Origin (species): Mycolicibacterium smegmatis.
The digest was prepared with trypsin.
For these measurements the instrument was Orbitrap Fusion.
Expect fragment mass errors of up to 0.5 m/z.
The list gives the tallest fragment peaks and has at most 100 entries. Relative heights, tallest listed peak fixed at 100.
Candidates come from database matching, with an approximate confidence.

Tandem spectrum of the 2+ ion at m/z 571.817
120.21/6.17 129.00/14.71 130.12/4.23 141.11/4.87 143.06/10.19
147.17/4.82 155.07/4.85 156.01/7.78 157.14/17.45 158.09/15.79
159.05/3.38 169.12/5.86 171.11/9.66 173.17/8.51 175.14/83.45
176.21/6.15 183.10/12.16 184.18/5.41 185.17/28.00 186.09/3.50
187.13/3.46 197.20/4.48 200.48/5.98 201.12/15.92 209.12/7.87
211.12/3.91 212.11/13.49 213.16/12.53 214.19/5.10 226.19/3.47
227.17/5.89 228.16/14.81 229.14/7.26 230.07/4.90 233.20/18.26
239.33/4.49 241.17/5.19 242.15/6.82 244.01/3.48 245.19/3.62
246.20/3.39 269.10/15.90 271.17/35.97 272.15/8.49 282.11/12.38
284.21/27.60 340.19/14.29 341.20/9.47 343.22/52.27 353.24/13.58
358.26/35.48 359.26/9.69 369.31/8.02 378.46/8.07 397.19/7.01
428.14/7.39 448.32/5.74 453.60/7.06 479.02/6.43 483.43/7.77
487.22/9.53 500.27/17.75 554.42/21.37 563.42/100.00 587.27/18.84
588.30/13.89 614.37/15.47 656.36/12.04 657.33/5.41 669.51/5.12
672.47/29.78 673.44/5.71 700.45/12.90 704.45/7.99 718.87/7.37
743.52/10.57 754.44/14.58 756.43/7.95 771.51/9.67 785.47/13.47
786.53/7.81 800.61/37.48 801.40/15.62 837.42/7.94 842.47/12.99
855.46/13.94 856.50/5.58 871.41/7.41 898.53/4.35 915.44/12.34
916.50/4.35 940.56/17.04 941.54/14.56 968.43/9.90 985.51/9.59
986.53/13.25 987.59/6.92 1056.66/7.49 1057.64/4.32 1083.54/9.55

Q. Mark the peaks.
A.
157.14	y1-H2O
175.14	y1
211.12	b2-NH3
228.16	b2
271.17	y2-NH3 or y5-H2O++
343.22	b3
487.22	b5
656.36	y6
657.33	y6 M+1
743.52	y7
754.44	b8
800.61	y8
837.42	b9-H2O
855.46	b9
856.50	b9 M+1
898.53	y9-NH3
915.44	y9
916.50	y9 M+1
940.56	a10
986.53	y10
987.59	y10 M+1

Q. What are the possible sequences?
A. RADGSPLGTLR (confidence 0.99)

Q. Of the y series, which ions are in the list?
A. y1, y6, y7, y8, y9 and y10.